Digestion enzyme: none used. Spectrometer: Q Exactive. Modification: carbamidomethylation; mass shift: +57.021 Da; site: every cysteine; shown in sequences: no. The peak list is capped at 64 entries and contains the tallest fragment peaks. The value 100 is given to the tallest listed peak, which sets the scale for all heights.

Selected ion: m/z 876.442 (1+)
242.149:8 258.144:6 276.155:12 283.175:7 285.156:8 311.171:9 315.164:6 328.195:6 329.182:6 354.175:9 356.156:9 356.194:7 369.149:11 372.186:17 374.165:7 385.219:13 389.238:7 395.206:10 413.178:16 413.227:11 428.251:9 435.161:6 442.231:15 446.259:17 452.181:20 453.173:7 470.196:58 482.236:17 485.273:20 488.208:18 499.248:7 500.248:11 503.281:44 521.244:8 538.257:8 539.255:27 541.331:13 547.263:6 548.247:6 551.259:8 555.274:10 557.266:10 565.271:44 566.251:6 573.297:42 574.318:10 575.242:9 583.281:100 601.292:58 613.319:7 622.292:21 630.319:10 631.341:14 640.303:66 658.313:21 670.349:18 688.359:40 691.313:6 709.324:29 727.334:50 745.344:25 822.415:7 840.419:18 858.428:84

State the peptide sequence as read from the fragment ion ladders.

The precursor sits at m/z 876.442 with charge 1+, so the neutral mass is 875.435 Da.

Starting from water plus a proton (19.018), the y series reads from the C-terminus:
y ion 276.155: +257.137 = possibly E + K, or R + T (order not shown)
y ion 389.238: +113.083 = L/I
y ion 446.259: +57.021 = G
y ion 503.281: +57.022 = G
y ion 574.318: +71.037 = A
y ion 631.341: +57.023 = G
y ion 688.359: +57.018 = G
Whole peptide (MH+) minus the last y ion: 188.08 = possibly S + T (order not shown)

b ions in order from the N-terminus, measured from a proton (1.007):
b ion 374.165: +373.158 = a stretch that the mass alone does not identify
b ion 488.208: +114.043 = maybe N, or G + G
b ion 601.292: +113.084 = L/I
b ion 658.313: +57.021 = G
b ion 745.344: +87.031 = S
From: last b ion; to: whole peptide (MH+ - H2O); difference: 113.09 = L/I

The steps fix (188.08 Da)GGAGGLGSL, where a mass stands for residues that they leave open. Each L may be isoleucine.

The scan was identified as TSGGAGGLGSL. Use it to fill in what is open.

TS accounts for the 188.08 gap (calc. 188.080).
The peptide's calculated mass is 875.435 Da.

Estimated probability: 99%
Explained peaks:
  258.144 y3-H2O
  276.155 y3
  285.156 int(GGLG)
  315.164 int(GLGS)
  356.156 b5-H2O
  374.165 b5
  389.238 y4
  413.178 b6-H2O
  428.251 y5-H2O
  446.259 y5
  470.196 b7-H2O
  485.273 y6-H2O
  488.208 b7
  503.281 y6
  573.297 a8
  574.318 y7
  583.281 b8-H2O
  601.292 b8
  630.319 a9
  631.341 y8
  640.303 b9-H2O
  658.313 b9
  670.349 y9-H2O
  688.359 y9
  727.334 b10-H2O
  745.344 b10
  858.428 parent-H2O